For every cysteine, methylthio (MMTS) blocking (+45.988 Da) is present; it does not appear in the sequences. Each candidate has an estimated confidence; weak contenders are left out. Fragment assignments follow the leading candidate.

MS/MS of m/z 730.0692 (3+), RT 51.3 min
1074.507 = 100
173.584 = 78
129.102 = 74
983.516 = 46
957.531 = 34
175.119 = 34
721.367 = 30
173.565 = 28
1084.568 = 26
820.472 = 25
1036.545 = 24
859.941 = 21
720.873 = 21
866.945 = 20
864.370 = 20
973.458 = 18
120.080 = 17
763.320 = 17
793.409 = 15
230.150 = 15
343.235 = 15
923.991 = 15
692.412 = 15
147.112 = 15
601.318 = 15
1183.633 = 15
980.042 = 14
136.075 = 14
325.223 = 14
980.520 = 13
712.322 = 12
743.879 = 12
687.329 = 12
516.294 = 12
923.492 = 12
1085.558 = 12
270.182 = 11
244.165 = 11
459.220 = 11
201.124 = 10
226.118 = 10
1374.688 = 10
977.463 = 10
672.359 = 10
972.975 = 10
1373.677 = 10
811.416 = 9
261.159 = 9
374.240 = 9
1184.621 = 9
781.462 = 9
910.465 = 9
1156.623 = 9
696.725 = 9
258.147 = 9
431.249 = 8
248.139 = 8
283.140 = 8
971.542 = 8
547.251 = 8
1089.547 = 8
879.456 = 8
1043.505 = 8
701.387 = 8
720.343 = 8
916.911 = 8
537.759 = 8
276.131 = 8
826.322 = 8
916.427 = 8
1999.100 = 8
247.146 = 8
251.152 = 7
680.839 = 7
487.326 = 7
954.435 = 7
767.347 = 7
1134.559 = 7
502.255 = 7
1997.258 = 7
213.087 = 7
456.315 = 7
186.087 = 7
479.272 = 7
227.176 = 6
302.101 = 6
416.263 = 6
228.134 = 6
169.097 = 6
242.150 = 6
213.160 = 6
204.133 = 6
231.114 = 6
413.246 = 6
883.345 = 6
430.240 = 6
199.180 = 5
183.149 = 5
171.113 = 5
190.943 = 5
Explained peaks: 120.080 Imm-F; 175.119 y1+; 230.150 b2+; 270.182 int VLG; 325.223 b3-H2O+; 343.235 b3+; 456.315 b4+; 537.759 y9++; 547.251 y4+; 687.329 y12++; 743.879 y13++; 763.320 y6+; 793.409 y14++; 864.370 y7+; 866.945 y15++; 923.492 y16++; 923.991 y16++ M+1; 977.463 y8+; 980.042 y17++; 1074.507 y9+; 1373.677 y12+; 1374.688 y12+ M+1
Top hit: TKLIFVLGNKPLTSEENER - very strong, 99%
Modified residues: none
Error: -1.9 ppm
Share of listed intensity explained: 29%
Cleavages seen: 12 of 18
From protein: Predicted gene 5938 (Gm5938, A2AEN9)
Position in protein: 119-137
Taxon: Mus musculus
Order not fixed by the main ion series: T1-K2, G8-K10, S14-E15, E16-E18

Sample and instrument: The sample derives from Mus musculus. Sample conditions: material: lacrimal gland; strain: BALB/c; health: healthy control; time: 38 weeks of age; extract: urea lysate, S-Trap tryptic digest. Protein cleavage by trypsin. How were the spectra acquired? On Orbitrap Fusion ETD, using HCD.